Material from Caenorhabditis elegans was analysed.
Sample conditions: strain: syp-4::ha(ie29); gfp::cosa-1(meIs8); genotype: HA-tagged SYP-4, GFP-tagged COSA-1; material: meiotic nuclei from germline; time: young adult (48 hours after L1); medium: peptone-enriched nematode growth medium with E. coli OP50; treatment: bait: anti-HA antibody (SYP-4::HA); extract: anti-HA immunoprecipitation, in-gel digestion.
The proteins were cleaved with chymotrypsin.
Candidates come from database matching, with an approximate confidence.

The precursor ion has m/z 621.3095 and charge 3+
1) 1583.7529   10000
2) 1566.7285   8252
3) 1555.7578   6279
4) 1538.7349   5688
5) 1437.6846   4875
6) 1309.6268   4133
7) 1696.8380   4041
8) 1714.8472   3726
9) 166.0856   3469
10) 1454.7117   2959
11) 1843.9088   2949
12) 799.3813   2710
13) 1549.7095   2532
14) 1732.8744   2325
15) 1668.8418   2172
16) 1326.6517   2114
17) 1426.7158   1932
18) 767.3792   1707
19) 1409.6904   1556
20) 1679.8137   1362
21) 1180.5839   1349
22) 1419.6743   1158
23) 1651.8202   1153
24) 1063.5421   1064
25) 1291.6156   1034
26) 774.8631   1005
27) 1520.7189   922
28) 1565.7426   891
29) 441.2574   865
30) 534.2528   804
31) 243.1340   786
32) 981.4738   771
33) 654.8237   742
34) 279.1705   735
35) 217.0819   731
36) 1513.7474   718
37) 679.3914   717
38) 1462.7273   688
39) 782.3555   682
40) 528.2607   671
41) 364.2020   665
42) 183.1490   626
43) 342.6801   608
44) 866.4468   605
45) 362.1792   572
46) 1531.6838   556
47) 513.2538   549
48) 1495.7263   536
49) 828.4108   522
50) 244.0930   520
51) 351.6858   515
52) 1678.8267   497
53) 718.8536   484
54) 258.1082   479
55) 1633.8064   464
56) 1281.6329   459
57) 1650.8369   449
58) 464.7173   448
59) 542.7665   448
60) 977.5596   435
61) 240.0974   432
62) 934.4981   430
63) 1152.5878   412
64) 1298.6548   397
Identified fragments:
y1	166.0856
int EQ-H2O	240.0974
int IE	243.1340
b2	244.0930
int EQ	258.1082
y2	279.1705
b6^2	342.6801
b8^2	464.7173
b9-NH3^2	534.2528
b9^2	542.7665
b11-H2O^2	654.8237
b12-H2O^2	718.8536
b7-NH3	782.3555
b7	799.3813
y7	934.4981
y8	1063.5421
b10-NH3	1180.5839
a11	1298.6548
b11-NH3	1309.6268
b11	1326.6517
a12	1426.7158
b12-NH3	1437.6846
b12	1454.7117
y12	1462.7273
a13	1555.7578
b13-H2O	1565.7426
b13-NH3	1566.7285
b13	1583.7529
a14	1668.8418
b14-H2O	1678.8267
b14-NH3	1679.8137
b14	1696.8380
y14	1732.8744
Candidates:
- ENRGARDERIEQELF 99%
Modified residues: none
Molecular formula: C77H124N26O28
Precursor mass error: -0.6 ppm
Backbone bonds with an ion: 11 of 14
Source protein: ATP-dependent RNA helicase laf-1 (laf-1, D0PV95)
Precursor neutral mass: 1860.907 Da